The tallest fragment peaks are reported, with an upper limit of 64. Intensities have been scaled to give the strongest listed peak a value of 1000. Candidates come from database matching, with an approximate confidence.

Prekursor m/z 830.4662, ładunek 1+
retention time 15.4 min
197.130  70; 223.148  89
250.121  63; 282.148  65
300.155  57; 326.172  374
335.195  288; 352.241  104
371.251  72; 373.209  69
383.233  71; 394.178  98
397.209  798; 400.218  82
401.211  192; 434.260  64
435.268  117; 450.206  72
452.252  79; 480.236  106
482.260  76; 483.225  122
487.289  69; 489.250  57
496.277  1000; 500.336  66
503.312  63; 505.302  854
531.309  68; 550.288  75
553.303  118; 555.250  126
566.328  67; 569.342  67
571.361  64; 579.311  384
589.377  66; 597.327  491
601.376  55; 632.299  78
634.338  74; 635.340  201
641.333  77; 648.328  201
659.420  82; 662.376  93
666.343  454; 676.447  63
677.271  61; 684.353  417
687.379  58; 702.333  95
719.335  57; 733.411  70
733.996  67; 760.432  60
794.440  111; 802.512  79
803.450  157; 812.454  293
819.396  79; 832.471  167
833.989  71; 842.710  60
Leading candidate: PVEAVTSK [secure]
Formula: C36H63N9O13 | Calculated monoisotopic mass: 829.4545 Da | Intensity explained: 58% | Bonds covered: 7 of 7 | Source protein: Src substrate cortactin (CTTN, Q14247) | Residues: 339-346
Ion assignments:
197.130  70 "b2"; 223.148  89 "unknown"
250.121  63 "unknown"; 282.148  65 "int. VEA-H2O"
300.155  57 "int. VEA"; 326.172  374 "b3"
335.195  288 "y3"; 352.241  104 "unknown"
371.251  72 "unknown"; 373.209  69 "unknown"
383.233  71 "unknown"; 394.178  98 "unknown"
397.209  798 "b4"; 400.218  82 "unknown"
401.211  192 "unknown"; 434.260  64 "y4"
435.268  117 "unknown"; 450.206  72 "unknown"
452.252  79 "unknown"; 480.236  106 "unknown"
482.260  76 "unknown"; 483.225  122 "unknown"
487.289  69 "y5-H2O"; 489.250  57 "unknown"
496.277  1000 "b5"; 500.336  66 "unknown"
503.312  63 "unknown"; 505.302  854 "y5"
531.309  68 "unknown"; 550.288  75 "unknown"
553.303  118 "unknown"; 555.250  126 "unknown"
566.328  67 "unknown"; 569.342  67 "unknown"
571.361  64 "unknown"; 579.311  384 "b6-H2O"
589.377  66 "unknown"; 597.327  491 "b6"
601.376  55 "unknown"; 632.299  78 "unknown"
634.338  74 "y6"; 635.340  201 "unknown"
641.333  77 "unknown"; 648.328  201 "unknown"
659.420  82 "unknown"; 662.376  93 "unknown"
666.343  454 "b7-H2O"; 676.447  63 "unknown"
677.271  61 "unknown"; 684.353  417 "b7"
687.379  58 "unknown"; 702.333  95 "unknown"
719.335  57 "unknown"; 733.411  70 "y7"
733.996  67 "unknown"; 760.432  60 "unknown"
794.440  111 "unknown"; 802.512  79 "unknown"
803.450  157 "unknown"; 812.454  293 "prec-H2O"
819.396  79 "unknown"; 832.471  167 "unknown"
833.989  71 "unknown"; 842.710  60 "unknown"

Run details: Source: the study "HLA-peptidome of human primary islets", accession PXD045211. Taxon: Homo sapiens. Sample details: material: pancreatic islets; clinical group: non-diabetic donor; treatment: none (untreated); extract: HLA class I-bound peptides (W6/32 immunoprecipitation). Protease: none. Acquisition instrument: timsTOF SCP.